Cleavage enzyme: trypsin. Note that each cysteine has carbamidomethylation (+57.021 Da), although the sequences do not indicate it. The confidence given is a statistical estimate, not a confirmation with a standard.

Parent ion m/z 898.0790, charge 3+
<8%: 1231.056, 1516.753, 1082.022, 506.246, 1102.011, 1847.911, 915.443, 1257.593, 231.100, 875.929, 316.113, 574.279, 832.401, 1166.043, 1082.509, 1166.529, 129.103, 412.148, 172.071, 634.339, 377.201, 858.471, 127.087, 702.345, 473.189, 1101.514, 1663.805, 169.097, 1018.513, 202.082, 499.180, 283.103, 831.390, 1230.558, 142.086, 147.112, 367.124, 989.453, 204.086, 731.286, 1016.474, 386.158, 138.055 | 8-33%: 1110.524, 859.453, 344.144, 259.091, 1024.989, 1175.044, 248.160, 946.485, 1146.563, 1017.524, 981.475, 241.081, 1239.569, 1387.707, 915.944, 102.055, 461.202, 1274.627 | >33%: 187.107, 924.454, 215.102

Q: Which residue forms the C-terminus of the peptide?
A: K, that is, lysine.

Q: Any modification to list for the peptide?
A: Nope.

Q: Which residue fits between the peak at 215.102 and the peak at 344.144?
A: Delta = 129.042; match: glutamate (E) (residue mass 129.043).

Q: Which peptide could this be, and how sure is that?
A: DVEEGNSNPSFELQEASPQKEETK
Confidence: secure

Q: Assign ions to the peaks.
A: y1 +K 147.11; y2 +T 248.16; y3 +E 377.20; y4 +E 506.25; y5 +K 634.34; y7 +PQ 859.45; y8 +S 946.49; y9 +A 1017.52; y10 +E 1146.56; y11 +Q 1274.63; y12 +L 1387.71; y13 +E 1516.75; y14 +F 1663.81; y15++ +S 875.93; y16 +P 1847.91; y16++ 924.45; y17++ +N 981.48; y18++ +S 1024.99; y19++ +N 1082.02; y20++ +G 1110.52; y21++ +E 1175.04; y22++ +E 1239.57; b2 +DV 215.10; b3 +E 344.14; b4 +E 473.19; b7 +GNS 731.29; y1-H2O 129.10; y11-NH3 1257.59; y16-H2O++ 915.44; y16-NH3++ 915.94; y18-NH3++ 1016.47; y20-H2O++ 1101.51; y20-NH3++ 1102.01; y21-H2O++ 1166.04; y21-NH3++ 1166.53; y22-H2O++ 1230.56; y22-NH3++ 1231.06; a2 187.11; internal GN 172.07; internal NS 202.08; internal EE-H2O 241.08; internal EE 259.09; internal EEG 316.11; internal PSFE 461.20; internal PSFELQ 702.35; Imm-E 102.06

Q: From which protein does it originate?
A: Solute carrier family 13 member 2 (Slc13a2, Q9ES88), residues 165 to 188.

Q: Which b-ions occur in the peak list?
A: b2, b3, b4 and b7.

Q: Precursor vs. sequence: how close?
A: Compared with the calculated m/z (898.0789), the error amounts to +0.2 ppm.

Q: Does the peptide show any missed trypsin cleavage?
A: 1 found, after K20.